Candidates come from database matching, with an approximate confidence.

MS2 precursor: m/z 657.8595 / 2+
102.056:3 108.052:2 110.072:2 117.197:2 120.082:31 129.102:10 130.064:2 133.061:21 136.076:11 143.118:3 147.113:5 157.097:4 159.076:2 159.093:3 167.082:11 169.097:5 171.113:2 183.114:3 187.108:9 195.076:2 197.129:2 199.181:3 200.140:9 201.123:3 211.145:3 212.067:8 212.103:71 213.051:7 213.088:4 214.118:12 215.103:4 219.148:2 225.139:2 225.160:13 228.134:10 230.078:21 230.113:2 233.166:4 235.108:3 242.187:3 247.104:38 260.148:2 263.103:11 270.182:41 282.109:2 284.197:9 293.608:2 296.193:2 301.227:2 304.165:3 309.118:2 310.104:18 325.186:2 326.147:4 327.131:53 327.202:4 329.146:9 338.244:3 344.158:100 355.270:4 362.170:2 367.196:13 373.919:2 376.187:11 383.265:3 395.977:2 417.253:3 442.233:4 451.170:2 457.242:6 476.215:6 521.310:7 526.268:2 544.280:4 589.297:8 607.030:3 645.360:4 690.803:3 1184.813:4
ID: VGIIFDVNLPNN
Assignment confidence: 0.99
Molecular formula: C60H95N15O18
Theoretical neutral mass: 1313.6980 Da
Protein: Uncharacterized protein (HMPREF9195_00579, A0AA87NTL1)
Neutral mass: 1313.704 Da
Order not fixed by the main ion series: V1-G2, F5-D6, V7-N8
Marked peaks: 344.158 [y3]; 212.103 [internal PN]; 327.131 [y3-NH3]; 270.182 [b3]; 247.104 [y2]; 120.082 [Imm-F]; 230.078 [y2-NH3]; 133.061 [y1]; 214.118 [internal VN]; 376.187 [internal IFD]; 263.103 [internal FD]; 129.102 [a2]; 228.134 [internal NL]; 284.197 [internal GII]; 200.140 [internal NL-CO]; 329.146 [internal DVN]; 187.108 [internal DV-CO]; 476.215 [internal FDVN]; 457.242 [y4]; 355.270 [a4]; 442.233 [internal DVNL]; 215.103 [internal DV]; 327.202 [internal VNL]; 645.360 [b6]; 326.147 [y3-H2O]; 157.097 [b2]; 242.187 [a3]; 143.118 [internal GI-CO]; 211.145 [internal LP]; 235.108 [internal FD-CO]; 383.265 [b4]; 325.186 [internal NLP]; 362.170 [internal FDV]; 171.113 [internal GI]

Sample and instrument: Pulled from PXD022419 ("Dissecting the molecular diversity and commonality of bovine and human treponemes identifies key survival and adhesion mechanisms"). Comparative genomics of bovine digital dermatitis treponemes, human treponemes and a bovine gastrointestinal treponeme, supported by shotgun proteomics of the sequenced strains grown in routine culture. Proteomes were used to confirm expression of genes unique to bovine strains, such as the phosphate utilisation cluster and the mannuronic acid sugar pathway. Conditions of this sample: material: cell pellet. The enzyme used for digestion was trypsin. Spectra were acquired on Q Exactive.